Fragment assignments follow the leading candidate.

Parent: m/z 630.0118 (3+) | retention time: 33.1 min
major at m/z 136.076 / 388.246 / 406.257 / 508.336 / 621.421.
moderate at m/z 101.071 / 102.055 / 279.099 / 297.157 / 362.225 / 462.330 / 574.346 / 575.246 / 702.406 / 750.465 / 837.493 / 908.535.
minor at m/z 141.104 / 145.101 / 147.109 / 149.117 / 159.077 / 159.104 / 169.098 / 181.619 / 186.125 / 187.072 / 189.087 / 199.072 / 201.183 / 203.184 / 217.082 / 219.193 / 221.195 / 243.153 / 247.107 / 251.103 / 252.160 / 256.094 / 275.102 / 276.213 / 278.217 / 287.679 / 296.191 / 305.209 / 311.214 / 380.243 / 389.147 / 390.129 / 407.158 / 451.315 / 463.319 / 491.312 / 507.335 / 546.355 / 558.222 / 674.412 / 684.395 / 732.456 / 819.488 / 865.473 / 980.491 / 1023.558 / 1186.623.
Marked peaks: nothing assigned
Top candidate: unassigned
Observed mass: 1887.014 Da

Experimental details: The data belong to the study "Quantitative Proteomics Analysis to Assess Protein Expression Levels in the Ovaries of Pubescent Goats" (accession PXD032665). Organism(s): Capra hircus. Conditions of this sample: strain: Anhui white goat; material: ovary; itraq mix: prepubertal and pubertal ovaries. Enzyme: trypsin. Spectrometer: Q Exactive HF.